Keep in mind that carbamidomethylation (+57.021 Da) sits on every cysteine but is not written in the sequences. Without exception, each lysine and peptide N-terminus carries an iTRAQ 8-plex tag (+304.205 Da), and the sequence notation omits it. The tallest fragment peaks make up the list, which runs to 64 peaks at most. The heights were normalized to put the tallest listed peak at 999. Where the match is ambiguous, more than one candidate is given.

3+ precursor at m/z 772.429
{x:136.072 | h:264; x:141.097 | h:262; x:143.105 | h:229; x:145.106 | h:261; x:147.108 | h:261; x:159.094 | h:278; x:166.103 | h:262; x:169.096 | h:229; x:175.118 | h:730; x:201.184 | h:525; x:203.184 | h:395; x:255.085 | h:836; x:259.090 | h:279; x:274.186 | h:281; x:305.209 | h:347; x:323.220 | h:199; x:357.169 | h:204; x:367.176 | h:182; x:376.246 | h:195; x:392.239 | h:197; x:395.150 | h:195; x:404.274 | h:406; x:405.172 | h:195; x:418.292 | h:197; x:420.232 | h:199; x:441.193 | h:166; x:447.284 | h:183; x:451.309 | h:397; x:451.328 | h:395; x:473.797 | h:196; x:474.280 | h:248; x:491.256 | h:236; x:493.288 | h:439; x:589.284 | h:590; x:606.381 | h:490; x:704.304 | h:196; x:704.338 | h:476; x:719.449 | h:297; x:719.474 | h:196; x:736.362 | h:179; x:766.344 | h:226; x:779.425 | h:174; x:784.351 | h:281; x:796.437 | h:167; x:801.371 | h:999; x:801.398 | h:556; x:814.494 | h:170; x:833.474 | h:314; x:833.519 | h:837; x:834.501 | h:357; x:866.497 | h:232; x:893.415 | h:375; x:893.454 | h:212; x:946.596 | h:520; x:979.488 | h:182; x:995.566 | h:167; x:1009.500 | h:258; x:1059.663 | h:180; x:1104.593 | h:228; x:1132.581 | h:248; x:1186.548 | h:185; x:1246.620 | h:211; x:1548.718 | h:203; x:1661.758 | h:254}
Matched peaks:
| m/z | ion |
|---|---|
| 175.118 | y1+ +R |
| 274.186 | y2+ +V |
| 589.284 | y5+ +EGE |
| 704.304 | y6+ +N[Deamidated] |
| 801.371 | y7+ +P |
| 392.239 | b1+ +S |
| 493.288 | b2+ +T |
| 606.381 | b3+ +L |
| 719.449 | b4+ +L |
| 833.519 | b5+ +N |
| 946.596 | b6+ +L |
| 1059.663 | b7+ +L |
| 784.351 | y7-NH3+ |
| 441.193 | int VPN[Deamidated]E |
| 305.209 | whole tag |
First choice: STLLNLLAGDLVPN[Deamidated]EGEVR (prob. 0.98)
PTMs: deamidation on N14 | Formula: C94[13C]7H171N26[15N]O34 | Monoisotopic mass: 2314.2687 Da | Matched intensity: 33% | Source protein: ABC transporter domain-containing protein (Ahy_A01g001997, A0A445EQ51) | Location: 542-560 | Species: Arachis hypogaea | Observed mass: 2314.265 Da | Stretches of unproven order: A8-V12, E15-E17

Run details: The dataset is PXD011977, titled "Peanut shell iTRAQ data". Sampled organism(s): Arachis hypogaea. Recorded for this sample: run type: fraction series; material: shell; extract: high-pH reversed-phase peptide fraction; itraq channels: mixed treatment conditions. Proteolysis was carried out with trypsin. These spectra were measured on TripleTOF 5600.